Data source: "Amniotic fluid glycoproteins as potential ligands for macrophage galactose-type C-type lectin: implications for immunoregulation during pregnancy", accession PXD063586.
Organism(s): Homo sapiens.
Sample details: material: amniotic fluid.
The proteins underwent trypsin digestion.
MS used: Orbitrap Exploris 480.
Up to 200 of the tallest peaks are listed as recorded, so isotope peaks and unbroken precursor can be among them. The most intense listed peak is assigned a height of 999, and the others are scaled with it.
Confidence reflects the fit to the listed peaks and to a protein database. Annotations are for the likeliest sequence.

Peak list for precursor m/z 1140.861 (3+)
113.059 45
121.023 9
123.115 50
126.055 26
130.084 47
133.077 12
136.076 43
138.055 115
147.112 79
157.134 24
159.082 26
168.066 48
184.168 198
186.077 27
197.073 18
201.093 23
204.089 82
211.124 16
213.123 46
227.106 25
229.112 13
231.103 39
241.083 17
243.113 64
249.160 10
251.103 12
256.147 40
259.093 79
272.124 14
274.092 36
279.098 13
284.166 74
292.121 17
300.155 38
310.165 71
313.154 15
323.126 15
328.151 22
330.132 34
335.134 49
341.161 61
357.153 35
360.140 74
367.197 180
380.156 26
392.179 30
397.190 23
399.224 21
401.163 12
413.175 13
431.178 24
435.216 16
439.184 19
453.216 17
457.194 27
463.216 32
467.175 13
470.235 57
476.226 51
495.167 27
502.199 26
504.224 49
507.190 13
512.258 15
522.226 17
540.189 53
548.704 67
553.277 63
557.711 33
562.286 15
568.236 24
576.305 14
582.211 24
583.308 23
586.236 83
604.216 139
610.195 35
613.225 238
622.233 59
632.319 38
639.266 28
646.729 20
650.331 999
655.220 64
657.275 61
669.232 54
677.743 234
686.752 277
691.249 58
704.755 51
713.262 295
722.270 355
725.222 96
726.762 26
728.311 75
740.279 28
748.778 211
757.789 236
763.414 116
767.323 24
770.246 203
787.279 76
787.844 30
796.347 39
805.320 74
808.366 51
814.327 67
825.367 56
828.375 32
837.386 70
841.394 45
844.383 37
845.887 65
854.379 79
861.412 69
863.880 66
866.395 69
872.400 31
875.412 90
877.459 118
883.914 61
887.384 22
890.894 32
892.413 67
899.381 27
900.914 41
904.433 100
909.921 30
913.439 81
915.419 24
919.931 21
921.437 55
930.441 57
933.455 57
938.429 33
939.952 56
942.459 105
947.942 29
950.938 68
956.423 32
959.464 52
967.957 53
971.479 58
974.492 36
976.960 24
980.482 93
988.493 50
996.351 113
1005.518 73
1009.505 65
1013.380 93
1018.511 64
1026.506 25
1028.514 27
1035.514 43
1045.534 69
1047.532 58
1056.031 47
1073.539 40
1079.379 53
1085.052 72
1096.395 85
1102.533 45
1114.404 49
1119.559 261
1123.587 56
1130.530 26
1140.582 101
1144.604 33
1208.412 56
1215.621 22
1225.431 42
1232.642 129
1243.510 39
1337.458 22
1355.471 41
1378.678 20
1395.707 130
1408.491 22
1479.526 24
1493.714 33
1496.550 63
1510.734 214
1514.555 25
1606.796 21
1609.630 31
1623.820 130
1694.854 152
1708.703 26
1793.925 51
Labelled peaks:
* 147.112 = y1
* 367.197 = y3
* 553.277 = y4
* 650.331 = y5
* 763.414 = y6
* 877.459 = y7
* 1005.518 = y8
* 1119.559 = y9
* 1232.642 = y10
* 1395.707 = y11
* 1510.734 = y12
* 1623.820 = y13
* 1694.854 = y14
* 1793.925 = y15
* 1114.404 = b9
* 130.084 = y1-NH3
* 988.493 = y8-NH3
* 1102.533 = y9-NH3
* 1215.621 = y10-NH3
* 1378.678 = y11-NH3
* 1493.714 = y12-NH3
* 1606.796 = y13-NH3
* 380.156 = b3-NH3
* 540.189 = b4-NH3
* 655.220 = b5-NH3
* 770.246 = b6-NH3
* 1096.395 = b9-H2O
* 1355.471 = b11-NH3
* 1496.550 = b13-H2O
* 1708.703 = b15-H2O
* 272.124 = int EAA
* 300.155 = int AID
* 328.151 = int PET
* 330.132 = int EEA
* 341.161 = int PWG
* 357.153 = int NQN
* 360.140 = int ETE
* 392.179 = int IDY
* 399.224 = int VAID
* 431.178 = int TEEA
* 457.194 = int PETE
* 463.216 = int AIDY
* 470.235 = int INQN
* 504.224 = int PWGY
* 586.236 = int PETEE
* 657.275 = int PETEEA
* 136.076 = Y immonium
Candidate: [Carbamidomethyl]-QPNC[Carbamidomethyl]DDPETEEAALVAIDYINQNLPWGYK (0.35); alternatively QPNC[Carbamidomethyl]D[Carbamidomethyl]DPETEEAALVAIDYINQNLPWGYK (0.10)
Positional isomers that this scan does not fully resolve.
Precursor neutral mass: 3419.561 Da